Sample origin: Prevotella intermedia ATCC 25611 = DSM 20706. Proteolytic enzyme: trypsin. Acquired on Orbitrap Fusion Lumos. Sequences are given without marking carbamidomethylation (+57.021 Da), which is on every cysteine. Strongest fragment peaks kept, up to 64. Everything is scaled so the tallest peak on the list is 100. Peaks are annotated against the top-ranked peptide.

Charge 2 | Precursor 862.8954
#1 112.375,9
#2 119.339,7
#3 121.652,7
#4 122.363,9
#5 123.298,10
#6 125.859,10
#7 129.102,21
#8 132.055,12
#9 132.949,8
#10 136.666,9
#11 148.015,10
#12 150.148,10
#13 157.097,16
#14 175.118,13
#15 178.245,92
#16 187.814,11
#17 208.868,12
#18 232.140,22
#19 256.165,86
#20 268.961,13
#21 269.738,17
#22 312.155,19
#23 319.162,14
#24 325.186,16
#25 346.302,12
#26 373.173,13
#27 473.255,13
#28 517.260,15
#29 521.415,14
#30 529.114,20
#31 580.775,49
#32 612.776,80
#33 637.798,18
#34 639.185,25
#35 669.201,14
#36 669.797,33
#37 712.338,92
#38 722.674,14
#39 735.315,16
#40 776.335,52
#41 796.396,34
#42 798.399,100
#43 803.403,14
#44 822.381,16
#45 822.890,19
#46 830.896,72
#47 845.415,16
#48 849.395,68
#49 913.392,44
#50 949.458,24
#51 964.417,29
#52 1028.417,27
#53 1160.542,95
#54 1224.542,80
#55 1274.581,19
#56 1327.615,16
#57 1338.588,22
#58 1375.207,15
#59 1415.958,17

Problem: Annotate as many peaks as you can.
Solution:
y1 +R 175.12
y2 +G 232.14
y8 776.34
y9 +H 913.39
y10 +D 1028.42
y12 +PV 1224.54
y12(2+) 612.78
y13 +N 1338.59
y13(2+) 669.80
y14(2+) +M 735.32
b2 +GV 157.10
b3 +V 256.17
b9 949.46
y8-CH4SO 712.34
y9-CH4SO 849.40
y10-CH4SO 964.42
y12-CH4SO 1160.54
y12-CH4SO(2+) 580.78
y13-CH4SO 1274.58
y13-CH4SO(2+) 637.80
a2 129.10
prec-CH4SO(2+) 830.90
internal PVD 312.16

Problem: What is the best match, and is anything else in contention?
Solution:
* GVVMNPVDHPM(ox)GGGEGR, probability 0.99

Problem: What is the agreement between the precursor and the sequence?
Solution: Computed m/z 862.8958, giving -0.5 ppm error.